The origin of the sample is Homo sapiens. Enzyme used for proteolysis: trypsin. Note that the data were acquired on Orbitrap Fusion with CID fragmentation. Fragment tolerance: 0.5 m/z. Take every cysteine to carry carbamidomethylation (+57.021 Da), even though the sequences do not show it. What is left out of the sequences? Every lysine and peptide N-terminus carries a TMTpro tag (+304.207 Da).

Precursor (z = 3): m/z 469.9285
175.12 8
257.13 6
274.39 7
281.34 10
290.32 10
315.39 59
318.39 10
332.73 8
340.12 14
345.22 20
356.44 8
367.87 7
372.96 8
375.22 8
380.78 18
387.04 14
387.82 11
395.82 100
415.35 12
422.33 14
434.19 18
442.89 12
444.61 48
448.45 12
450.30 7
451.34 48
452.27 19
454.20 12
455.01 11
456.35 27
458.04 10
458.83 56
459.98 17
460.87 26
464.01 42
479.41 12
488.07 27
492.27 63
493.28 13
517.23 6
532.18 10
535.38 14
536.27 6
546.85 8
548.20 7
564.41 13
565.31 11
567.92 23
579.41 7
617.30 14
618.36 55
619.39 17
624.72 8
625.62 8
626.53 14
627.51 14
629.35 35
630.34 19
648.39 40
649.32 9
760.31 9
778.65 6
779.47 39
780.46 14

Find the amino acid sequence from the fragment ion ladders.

The neutral mass calculated from the precursor m/z 469.9285 and charge 3+ is 1406.764 Da.

y series, reading in from the C-terminus, initial value water plus a proton (19.018):
y1 175.12: +156.10 = R
y3 345.22: +170.10 = tentatively A + V, or G + L/I, order unknown
y4 492.27: +147.05 = F
y5 629.35: +137.08 = H
y6 760.31: +130.96 = M
Difference between MH+ and the last y ion: 647.46 = a stretch of undetermined residues

b series read N-terminus first; origin at a proton (1.007):
b1 434.19: +433.18 = E with the terminal +304.21
b2 535.38: +101.19 = T
b3 648.39: +113.01 = L/I
b4 779.47: +131.08 = M

Partial sequence: ETLMHF[170.10 Da]R. L is written for L/I.

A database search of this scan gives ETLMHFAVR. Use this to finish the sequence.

AV weighs 170.106, for the gap of 170.10.
Calculated mass 1406.766 Da; observed 1406.764 Da.

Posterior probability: 99%
Fragment ions:
y(1)+: 175.12
y(2)-NH3+: 257.13
y(5)++: 315.39
y(3)+: 345.22
y(6)++: 380.78
b(1)+: 434.19
b(5)++: 458.83
parent-H2O+++: 464.01
y(8)++: 488.07
y(4)+: 492.27
y(4)+ 13C: 493.28
b(2)-H2O+: 517.23
b(6)++: 532.18
b(2)+: 535.38
b(2)+ 13C: 536.27
b(7)++: 567.92
b(8)++: 617.30
y(5)+: 629.35
b(3)+: 648.39
b(3)+ 13C: 649.32
y(6)+: 760.31
b(4)+: 779.47
b(4)+ 13C: 780.46